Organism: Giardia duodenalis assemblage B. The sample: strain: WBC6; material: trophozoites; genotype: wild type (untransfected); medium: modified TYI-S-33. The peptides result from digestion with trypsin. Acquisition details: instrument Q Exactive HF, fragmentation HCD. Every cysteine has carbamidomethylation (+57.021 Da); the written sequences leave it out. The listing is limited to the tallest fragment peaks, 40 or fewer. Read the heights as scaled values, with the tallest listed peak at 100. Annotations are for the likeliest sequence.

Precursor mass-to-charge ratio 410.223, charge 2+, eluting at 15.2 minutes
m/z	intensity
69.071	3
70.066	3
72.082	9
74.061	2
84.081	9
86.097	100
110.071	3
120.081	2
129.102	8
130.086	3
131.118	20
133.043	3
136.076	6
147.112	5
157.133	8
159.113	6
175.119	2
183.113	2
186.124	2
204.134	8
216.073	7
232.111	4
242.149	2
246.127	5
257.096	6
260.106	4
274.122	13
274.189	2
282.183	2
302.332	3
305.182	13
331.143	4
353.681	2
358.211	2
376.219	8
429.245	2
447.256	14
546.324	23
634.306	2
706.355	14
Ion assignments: immonium V (72.08); immonium T (74.06); immonium K-NH3 (84.08); immonium L/I (86.10); y1-H2O (129.10); y1-NH3 (130.09); immonium C(cam) (133.04); y1 (147.11); y2-H2O (186.12); y2 (204.13); internal CV-CO (232.11); internal VAA (242.15); a2 (246.13); internal CV (260.11); b2 (274.12); y3 (305.18); internal CVA (331.14); y7²⁺ (353.68); y4-H2O (358.21); y4 (376.22); y5-H2O (429.25); y5 (447.26); y6 (546.32); y7 (706.36)
Ranking:
  ICVAATGK, probability 99%
Modifications: only the fixed ones | Formula: C34H62N10O11S | Theoretical neutral mass: 818.4320 Da | Matched intensity: 77% | Bonds covered: 7 of 7 | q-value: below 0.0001 | Source protein: Pyruvate, phosphate dikinase (QR46_0698, A0A132NZX6) | Species: Giardia duodenalis | Precursor neutral mass: 818.431 Da